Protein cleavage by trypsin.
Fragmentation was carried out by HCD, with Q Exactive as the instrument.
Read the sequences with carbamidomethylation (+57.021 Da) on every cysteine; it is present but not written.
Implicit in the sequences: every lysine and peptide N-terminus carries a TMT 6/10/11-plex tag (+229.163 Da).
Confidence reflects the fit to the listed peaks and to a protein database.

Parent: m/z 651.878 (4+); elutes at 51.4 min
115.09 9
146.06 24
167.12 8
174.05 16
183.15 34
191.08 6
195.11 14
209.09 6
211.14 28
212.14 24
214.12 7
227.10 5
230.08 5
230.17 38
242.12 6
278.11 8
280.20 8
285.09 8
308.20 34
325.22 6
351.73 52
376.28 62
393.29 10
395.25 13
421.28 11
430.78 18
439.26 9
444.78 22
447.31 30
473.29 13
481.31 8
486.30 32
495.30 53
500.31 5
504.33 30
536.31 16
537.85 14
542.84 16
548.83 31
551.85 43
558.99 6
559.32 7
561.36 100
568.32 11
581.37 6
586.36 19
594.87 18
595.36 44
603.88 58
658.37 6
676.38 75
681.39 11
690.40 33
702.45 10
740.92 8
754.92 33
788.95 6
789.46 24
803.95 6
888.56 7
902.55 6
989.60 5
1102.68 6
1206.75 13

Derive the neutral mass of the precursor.
2603.483 Da [(m/z − 1.00728) × 4].

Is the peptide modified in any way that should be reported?
Yes, this peptide has oxidation to kynurenine on W8.

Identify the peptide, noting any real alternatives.
* KDSVTLSW(+3.99)EPPLIDGGAK | 90%

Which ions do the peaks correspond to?
- internal PP-CO, 167.12
- internal PL-CO, 183.15
- internal PP, 195.11
- internal EP-H2O, 209.09
- internal PL, 211.14
- internal EP, 227.10
- internal DGG, 230.08
- cleaved tag, 230.17
- internal SW(+3.99), 278.11
- internal PPL, 308.20
- b2++, 351.73
- y1+, 376.28
- b3++, 395.25
- internal PPLI, 421.28
- internal PLID, 439.26
- b4++, 444.78
- y2+, 447.31
- b5-H2O++, 486.30
- b5++, 495.30
- y8++, 500.31
- y3+, 504.33
- internal PPLID, 536.31
- b6-H2O++, 542.84
- y9++, 548.83
- b6++, 551.85
- y4+, 561.36
- b7-H2O++, 586.36
- b7++, 595.36
- y5-H2O+, 658.37
- y5+, 676.38
- b8-H2O++, 681.39
- b8++, 690.40
- b2+, 702.45
- b9++, 754.92
- y6+, 789.46
- b4+, 888.56
- y7+, 902.55
- b5+, 989.60
- b6+, 1102.68

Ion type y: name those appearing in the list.
y1, y2, y3, y4, y5, y6, y7, y8 and y9.

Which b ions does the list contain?
b2, b3, b4, b5, b6, b7, b8 and b9.

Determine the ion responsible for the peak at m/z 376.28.
The m/z 376.28 peak is y1+, meaning the last residue (K), charge 1+.

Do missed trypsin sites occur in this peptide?
1, after K1.